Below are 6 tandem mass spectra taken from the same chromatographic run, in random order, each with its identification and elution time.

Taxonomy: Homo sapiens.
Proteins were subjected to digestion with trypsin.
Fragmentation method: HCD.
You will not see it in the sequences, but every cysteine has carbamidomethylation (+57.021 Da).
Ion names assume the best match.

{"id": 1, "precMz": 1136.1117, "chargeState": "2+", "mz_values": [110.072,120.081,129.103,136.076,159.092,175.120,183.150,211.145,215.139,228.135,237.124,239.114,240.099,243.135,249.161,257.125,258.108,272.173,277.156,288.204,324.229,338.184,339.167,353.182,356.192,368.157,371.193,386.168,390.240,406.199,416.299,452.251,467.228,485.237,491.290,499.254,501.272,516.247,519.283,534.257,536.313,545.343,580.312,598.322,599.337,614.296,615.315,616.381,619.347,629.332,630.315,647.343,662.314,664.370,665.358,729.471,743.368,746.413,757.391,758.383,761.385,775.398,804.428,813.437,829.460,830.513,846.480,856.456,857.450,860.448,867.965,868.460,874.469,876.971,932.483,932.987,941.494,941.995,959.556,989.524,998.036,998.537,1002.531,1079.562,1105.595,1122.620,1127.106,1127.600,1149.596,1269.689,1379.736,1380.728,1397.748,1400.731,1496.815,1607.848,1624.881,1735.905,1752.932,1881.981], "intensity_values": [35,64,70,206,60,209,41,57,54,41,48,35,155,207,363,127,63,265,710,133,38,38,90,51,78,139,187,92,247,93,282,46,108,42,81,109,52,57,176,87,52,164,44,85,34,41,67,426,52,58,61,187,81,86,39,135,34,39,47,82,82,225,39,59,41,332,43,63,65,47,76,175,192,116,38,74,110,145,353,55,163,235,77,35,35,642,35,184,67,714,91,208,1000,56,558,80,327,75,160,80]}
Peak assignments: y(1) +R 175.12, y(2) +L 288.20, y(3) +K 416.30, y(4) +E 545.34, y(5) +A 616.38, y(6) +I 729.47, y(7) +T 830.51, y(8) +E 959.56, y(9) +Y 1122.62, y(10) +F 1269.69, y(11) +Q 1397.75, y(12) +V 1496.82, y(13) +Q 1624.88, y(14) +Q 1752.93, y(14)++ 876.97, y(15) +E 1881.98, y(15)++ 941.49, y(16)++ +L 998.04, y(17)++ +Y 1079.56, b(2) +LY 277.16, b(3) +L 390.24, b(4) +E 519.28, b(5) +Q 647.34, b(6) +Q 775.40, b(7) +V 874.47, b(8) +Q 1002.53, b(9) +F 1149.60, y(9)-NH3 1105.60, y(11)-H2O 1379.74, y(11)-NH3 1380.73, y(13)-NH3 1607.85, y(13)-NH3++ 804.43, y(14)-NH3 1735.91, y(14)-H2O++ 867.97, y(14)-NH3++ 868.46, y(15)-H2O++ 932.48, y(15)-NH3++ 932.99, y(16)-NH3++ 989.52, b(4)-H2O 501.27, b(5)-H2O 629.33, b(5)-NH3 630.32, b(6)-H2O 757.39, b(7)-H2O 856.46, b(7)-NH3 857.45, a(2) 249.16, a(4) 491.29, a(5) 619.35, a(7) 846.48, parent-H2O++ 1127.11, parent-NH3++ 1127.60, internal-TI 215.14, internal-QV 228.14, internal-EQ-H2O 240.10, internal-LE 243.14, internal-QQ 257.13, internal-EQ 258.11, internal-LEQ-H2O 353.18, internal-QQV 356.19, internal-EQQ-H2O 368.16, internal-LEQ 371.19, internal-EQQ 386.17, internal-YLE 406.20, internal-EQQV 485.24, internal-LEQQ 499.25, internal-YLEQ 534.26, F immonium 120.08, Y immonium 136.08, y(15)++ isotope 942.00, y(16)++ isotope 998.54
Peptide: LYLEQQVQFYETIAEKLR, 99%
Recorded at 61.7 min

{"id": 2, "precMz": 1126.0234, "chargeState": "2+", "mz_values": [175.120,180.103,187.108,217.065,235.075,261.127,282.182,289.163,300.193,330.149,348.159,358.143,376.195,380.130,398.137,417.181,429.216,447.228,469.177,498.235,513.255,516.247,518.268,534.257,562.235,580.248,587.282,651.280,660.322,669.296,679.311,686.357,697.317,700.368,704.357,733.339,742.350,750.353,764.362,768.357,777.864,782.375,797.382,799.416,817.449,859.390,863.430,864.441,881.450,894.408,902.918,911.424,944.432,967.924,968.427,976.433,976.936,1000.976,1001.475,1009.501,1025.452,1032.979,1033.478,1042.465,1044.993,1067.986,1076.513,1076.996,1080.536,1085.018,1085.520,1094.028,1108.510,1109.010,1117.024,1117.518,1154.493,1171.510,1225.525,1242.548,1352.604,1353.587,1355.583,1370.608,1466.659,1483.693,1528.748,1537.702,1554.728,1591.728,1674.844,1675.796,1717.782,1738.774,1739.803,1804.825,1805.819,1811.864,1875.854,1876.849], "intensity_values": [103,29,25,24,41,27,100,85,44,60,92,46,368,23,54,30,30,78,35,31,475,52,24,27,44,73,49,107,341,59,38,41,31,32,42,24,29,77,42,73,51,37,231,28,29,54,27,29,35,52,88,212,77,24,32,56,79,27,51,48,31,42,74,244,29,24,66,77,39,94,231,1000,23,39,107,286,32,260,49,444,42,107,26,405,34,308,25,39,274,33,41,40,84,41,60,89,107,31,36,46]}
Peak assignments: y(1) +R 175.12, y(2) +N 289.16, y(3) +S 376.20, y(4) +H 513.26, y(5) +F 660.32, y(6) +H 797.38, y(7) +N 911.42, y(8) +M 1042.47, y(9) +E 1171.51, y(10) +A 1242.55, y(11) +Q 1370.61, y(12) +L 1483.69, y(12)++ 742.35, y(13) +A 1554.73, y(13)++ 777.86, y(14) +Y 1717.78, y(14)++ 859.39, y(15) +S 1804.83, y(15)++ 902.92, y(16)++ +M[+15.9949] 976.43, y(17)++ +I 1032.98, b(2) +VS 187.11, b(3) +I 300.19, b(4) +M[+15.9949] 447.23, b(5) +S 534.26, b(6) +Y 697.32, b(7) +A 768.36, b(8) +L 881.45, b(9) +Q 1009.50, b(10) +A 1080.54, b(14) 1591.73, b(16) +FH 1875.85, y(9)-NH3 1154.49, y(10)-NH3 1225.53, y(11)-H2O 1352.60, y(11)-NH3 1353.59, y(12)-NH3 1466.66, y(12)-H2O++ 733.34, y(13)-NH3 1537.70, y(16)-CH4SO++ 944.43, y(16)-NH3++ 967.92, y(17)-CH4SO++ 1000.98, y(18)-NH3++ 1067.99, b(3)-H2O 282.18, b(4)-H2O 429.22, b(5)-H2O 516.25, b(6)-H2O 679.31, b(7)-H2O 750.35, b(8)-CH4SO 817.45, b(8)-H2O 863.43, b(16)-CH4SO 1811.86, parent-CH4SO++ 1094.03, parent-H2O++ 1117.02, parent-NH3++ 1117.52, internal-M[+15.9949]S-H2O 217.07, internal-M[+15.9949]S 235.08, internal-IM[+15.9949] 261.13, internal-SIM[+15.9949]-H2O 330.15, internal-SIM[+15.9949] 348.16, internal-M[+15.9949]SY-H2O 380.13, internal-M[+15.9949]SY 398.14, internal-M[+15.9949]SYA 469.18, y(16)-NH3++ isotope 968.43, y(16)++ isotope 976.94, y(17)-CH4SO++ isotope 1001.48, y(17)++ isotope 1033.48, y(15) isotope 1805.82, b(16) isotope 1876.85
Peptide: VSIM[+15.9949]SYALQAEMNHFHSNR, 99%
Recorded at 46.1 min

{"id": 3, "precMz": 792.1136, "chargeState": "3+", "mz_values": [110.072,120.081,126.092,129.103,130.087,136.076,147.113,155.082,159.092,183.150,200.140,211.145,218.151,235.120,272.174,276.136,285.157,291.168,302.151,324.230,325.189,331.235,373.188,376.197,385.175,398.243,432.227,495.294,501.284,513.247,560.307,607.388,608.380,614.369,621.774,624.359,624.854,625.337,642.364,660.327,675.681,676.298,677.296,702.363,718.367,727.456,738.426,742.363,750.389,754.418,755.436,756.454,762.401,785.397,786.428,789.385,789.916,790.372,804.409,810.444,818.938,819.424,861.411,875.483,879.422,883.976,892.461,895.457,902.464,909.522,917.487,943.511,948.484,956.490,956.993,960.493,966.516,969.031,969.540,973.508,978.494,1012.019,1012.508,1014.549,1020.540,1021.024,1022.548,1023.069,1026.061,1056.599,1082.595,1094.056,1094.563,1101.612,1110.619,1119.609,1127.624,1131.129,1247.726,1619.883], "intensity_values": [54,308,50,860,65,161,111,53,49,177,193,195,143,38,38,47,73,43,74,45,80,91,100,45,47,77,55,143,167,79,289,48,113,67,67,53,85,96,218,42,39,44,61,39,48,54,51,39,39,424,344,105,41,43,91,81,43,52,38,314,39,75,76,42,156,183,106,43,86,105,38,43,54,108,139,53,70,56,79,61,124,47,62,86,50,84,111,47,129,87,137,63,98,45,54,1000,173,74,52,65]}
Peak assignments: y(1) +K 147.11, y(2) +A 218.15, y(3) +L 331.24, y(5) +YL 607.39, y(9) 1022.55, y(10) +P 1119.61, y(10)++ 560.31, y(11)++ +K 624.36, y(15) 1619.88, y(15)++ 810.44, y(16)++ +F 883.98, y(17)++ +K[+42.0106] 969.03, y(18)++ +N 1026.06, y(19)++ +L 1082.60, y(20)++ +P 1131.13, y(20)+++ 754.42, b(2) +IP 211.15, b(3) +L 324.23, b(5) +NK[+42.0106] 608.38, b(6) +F 755.44, b(8) +PG 909.52, b(9) +F 1056.60, b(10) +A 1127.62, y(1)-H2O 129.10, y(1)-NH3 130.09, y(2)-H2O 200.14, y(10)-H2O 1101.61, b(6)-NH3 738.43, b(10)-NH3 1110.62, b(16)-H2O++ 875.48, b(17)-H2O++ 956.99, a(2) 183.15, a(6) 727.46, parent-NH3+++ 786.43, internal-PG 155.08, internal-GFA 276.14, internal-NK[+42.0106] 285.16, internal-FPG 302.15, internal-PLN 325.19, internal-PGFA 373.19, internal-PGTE 385.18, internal-LNK[+42.0106] 398.24, internal-NK[+42.0106]F 432.23, internal-PLNK[+42.0106] 495.29, internal-PGFAK 501.28, internal-PLNK[+42.0106]F 642.36, internal-PGTEQY 676.30, F immonium 120.08, K(ac)-NH3 immonium 126.09, Y immonium 136.08, y(17)++ isotope 969.54
Peptide: IPLNK[+42.0106]FPGFAKPGTEQYLLAK, 95%
Recorded at 53.7 min

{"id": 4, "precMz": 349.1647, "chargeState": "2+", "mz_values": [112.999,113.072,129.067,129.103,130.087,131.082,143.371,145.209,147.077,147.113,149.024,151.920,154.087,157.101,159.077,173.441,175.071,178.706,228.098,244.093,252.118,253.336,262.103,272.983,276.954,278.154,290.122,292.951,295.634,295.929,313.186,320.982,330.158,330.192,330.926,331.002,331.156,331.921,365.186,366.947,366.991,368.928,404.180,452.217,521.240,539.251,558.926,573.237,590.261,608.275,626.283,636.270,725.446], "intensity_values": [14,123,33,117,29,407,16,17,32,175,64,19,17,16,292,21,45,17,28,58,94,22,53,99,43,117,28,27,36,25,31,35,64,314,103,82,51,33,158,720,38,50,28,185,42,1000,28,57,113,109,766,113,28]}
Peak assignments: y(1) +K 147.11, y(2) +M 278.15, y(3) +S 365.19, y(4) +S 452.22, y(5) +S 539.25, y(6) +S 626.28, b(2) +AS 159.08, y(1)-H2O 129.10, y(1)-NH3 130.09, y(5)-H2O 521.24, y(6)-H2O 608.28, b(3)-H2O 228.10, a(2) 131.08, internal-SS-CO 147.08, internal-SS 175.07, internal-SSS-H2O 244.09, internal-SSS 262.10
Peptide: ASSSSMK, 99%
Recorded at 22.6 min

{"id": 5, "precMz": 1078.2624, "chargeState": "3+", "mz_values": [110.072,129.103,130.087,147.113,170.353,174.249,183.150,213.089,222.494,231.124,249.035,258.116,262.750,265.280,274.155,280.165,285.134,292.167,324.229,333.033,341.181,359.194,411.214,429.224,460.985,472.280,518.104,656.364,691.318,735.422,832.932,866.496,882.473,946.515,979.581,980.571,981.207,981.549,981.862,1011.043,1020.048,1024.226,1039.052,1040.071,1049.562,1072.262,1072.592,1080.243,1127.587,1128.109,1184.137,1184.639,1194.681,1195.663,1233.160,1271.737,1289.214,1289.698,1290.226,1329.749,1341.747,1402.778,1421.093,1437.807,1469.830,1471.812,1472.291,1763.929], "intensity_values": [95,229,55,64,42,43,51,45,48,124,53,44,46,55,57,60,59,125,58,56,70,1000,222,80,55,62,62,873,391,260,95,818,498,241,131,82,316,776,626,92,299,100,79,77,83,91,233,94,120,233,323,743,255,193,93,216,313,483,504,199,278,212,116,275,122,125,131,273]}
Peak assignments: y(1) +K 147.11, y(3) +PD 359.19, y(4) +L 472.28, y(6) +PS 656.36, y(8) +PI 866.50, y(9) +I 979.58, y(12) +GSA 1194.68, y(13) +F 1341.75, y(14) +K 1469.83, y(14)++ 735.42, y(22)++ 1271.74, y(24)++ +FD 1402.78, y(25)+++ +H 981.21, b(2) +YK 292.17, b(3) +H 429.22, b(5) +FD 691.32, b(12)++ 832.93, b(13) +V 1763.93, b(13)++ 882.47, b(14)++ +K 946.52, b(15)++ +F 1020.05, b(18)++ +GSA 1127.59, b(19)++ +I 1184.14, b(21)++ +PI 1289.21, b(24)++ +PSL 1437.81, y(1)-H2O 129.10, y(1)-NH3 130.09, y(3)-H2O 341.18, b(2)-H2O 274.16, b(3)-H2O 411.21, b(15)-H2O++ 1011.04, parent-H2O+++ 1072.26, parent-NH3+++ 1072.59, internal-PD 213.09, internal-HF 285.13, internal-IPI 324.23, H immonium 110.07, y(25)+++ isotope 981.55, b(19)++ isotope 1184.64
Peptide: YKHFDWLYERLLVKFGSAIPIPSLPDK, 99%
Recorded at 61.5 min

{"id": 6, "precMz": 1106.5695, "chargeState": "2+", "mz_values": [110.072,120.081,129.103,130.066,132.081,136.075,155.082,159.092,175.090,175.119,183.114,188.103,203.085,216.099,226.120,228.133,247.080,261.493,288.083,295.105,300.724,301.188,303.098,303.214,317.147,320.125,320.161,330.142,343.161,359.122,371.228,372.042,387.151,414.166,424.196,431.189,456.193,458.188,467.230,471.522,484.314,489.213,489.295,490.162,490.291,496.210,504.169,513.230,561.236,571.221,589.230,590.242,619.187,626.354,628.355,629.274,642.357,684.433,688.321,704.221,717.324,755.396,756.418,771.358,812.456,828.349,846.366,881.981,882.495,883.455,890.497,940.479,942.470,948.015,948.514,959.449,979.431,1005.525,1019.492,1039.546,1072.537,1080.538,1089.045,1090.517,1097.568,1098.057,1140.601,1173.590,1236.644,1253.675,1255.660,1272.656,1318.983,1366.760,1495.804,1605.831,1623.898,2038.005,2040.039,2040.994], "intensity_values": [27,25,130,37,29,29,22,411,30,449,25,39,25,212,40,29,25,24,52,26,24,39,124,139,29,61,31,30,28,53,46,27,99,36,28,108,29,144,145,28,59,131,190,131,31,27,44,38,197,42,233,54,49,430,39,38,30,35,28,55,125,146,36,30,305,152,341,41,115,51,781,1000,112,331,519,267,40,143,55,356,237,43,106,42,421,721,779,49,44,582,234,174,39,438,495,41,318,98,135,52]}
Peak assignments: y(1) +R 175.12, y(2) +K 303.21, y(3) +W 489.30, y(4) +H 626.35, y(5) +E 755.40, y(6) +Q 883.46, y(7) +G 940.48, y(8) +V 1039.55, y(9) +T 1140.60, y(10) +L 1253.68, y(11) +L 1366.76, y(12) +E 1495.80, y(13) +K 1623.90, y(13)++ 812.46, y(15)++ +GV 890.50, y(16)++ +D 948.02, y(17)++ +D 1005.53, b(2) +AM 203.09, b(5) +DDG 490.16, b(6) +V 589.23, b(7) +K 717.32, b(8) +E 846.37, b(9) +L 959.45, b(10) +L 1072.54, b(11) +T 1173.59, b(12) +V 1272.66, b(18) 2038.01, y(10)-NH3 1236.64, y(15)-NH3++ 881.98, b(6)-H2O 571.22, b(8)-H2O 828.35, a(2) 175.09, a(6) 561.24, parent-H2O++ 1097.57, parent-NH3++ 1098.06, internal-DDG 288.08, internal-KEL 371.23, internal-DDGV 387.15, internal-KELL 484.31, H immonium 110.07, W immonium 159.09, y(16)++ isotope 948.51
Peptide: AMDDGVKELLTVGQEHWKR, 99%
Recorded at 50.7 min